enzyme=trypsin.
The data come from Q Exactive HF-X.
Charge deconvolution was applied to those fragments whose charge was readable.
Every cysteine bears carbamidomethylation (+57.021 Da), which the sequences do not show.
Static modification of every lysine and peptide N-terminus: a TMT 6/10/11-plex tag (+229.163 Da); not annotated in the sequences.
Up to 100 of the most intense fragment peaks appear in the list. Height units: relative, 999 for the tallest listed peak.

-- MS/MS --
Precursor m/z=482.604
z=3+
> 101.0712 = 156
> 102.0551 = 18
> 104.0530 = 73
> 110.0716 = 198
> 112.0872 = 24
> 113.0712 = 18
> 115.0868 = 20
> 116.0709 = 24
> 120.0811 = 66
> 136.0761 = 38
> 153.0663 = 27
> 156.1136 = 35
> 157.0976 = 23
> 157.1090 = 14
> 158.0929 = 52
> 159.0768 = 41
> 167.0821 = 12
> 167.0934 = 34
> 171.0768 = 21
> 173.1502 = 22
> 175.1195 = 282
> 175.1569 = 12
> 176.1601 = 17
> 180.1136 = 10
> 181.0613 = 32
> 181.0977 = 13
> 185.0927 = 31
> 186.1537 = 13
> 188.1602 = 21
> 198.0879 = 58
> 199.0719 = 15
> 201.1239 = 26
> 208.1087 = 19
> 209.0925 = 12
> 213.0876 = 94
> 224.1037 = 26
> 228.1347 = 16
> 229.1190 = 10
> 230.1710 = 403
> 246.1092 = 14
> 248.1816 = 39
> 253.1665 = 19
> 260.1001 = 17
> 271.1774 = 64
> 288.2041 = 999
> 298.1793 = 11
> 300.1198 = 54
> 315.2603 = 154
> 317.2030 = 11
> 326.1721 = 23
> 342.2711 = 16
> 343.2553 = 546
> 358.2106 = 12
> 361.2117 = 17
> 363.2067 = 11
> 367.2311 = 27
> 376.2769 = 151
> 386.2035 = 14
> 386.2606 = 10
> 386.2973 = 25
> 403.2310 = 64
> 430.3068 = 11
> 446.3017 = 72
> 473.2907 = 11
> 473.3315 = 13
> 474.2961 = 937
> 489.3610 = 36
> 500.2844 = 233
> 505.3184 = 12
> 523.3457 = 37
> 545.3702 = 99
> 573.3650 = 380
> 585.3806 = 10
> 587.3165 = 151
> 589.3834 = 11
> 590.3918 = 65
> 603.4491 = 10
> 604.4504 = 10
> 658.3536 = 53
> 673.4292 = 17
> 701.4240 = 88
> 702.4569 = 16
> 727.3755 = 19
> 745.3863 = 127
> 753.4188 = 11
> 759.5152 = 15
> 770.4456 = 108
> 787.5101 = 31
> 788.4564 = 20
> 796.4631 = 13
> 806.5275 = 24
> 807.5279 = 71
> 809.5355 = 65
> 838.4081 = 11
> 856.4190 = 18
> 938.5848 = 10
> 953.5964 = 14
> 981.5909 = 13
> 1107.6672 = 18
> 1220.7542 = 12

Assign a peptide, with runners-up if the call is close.
IMVQSASPDIR
Confidence in the match: very strong, 99%
Alternatives: n/a

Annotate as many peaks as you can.
288.20 y2 | 474.30 b2 | 343.26 b1 | 230.17 intact tag | 573.37 b3 | 175.12 y1 | 500.28 y4 | 101.07 Q immonium | 315.26 a1 | 587.32 y5 | 745.39 y7 | 770.45 b5-H2O | 545.37 a3 | 213.09 PD internal | 701.42 b4 | 104.05 M immonium | 446.30 a2 | 403.23 y3 | 271.18 y2-NH3 | 300.12 SPD internal | 658.35 y6 | 158.09 y1-NH3 | 159.08 SA internal | 185.09 SP internal | 201.12 DI-CO internal | 112.09 R-NH3 immonium | 326.17 PDI internal | 157.10 SP-CO internal | 788.46 b5 | 727.38 y7-H2O | 856.42 y8-NH3 | 673.43 a4 | 228.13 VQ internal | 246.11 SAS internal | 386.20 y3-NH3 | 157.11 y1-H2O | 167.08 SP-H2O internal | 229.12 DI internal

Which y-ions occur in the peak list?
y1, y2, y3, y4, y5, y6 and y7.

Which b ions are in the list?
b1, b2, b3, b4 and b5.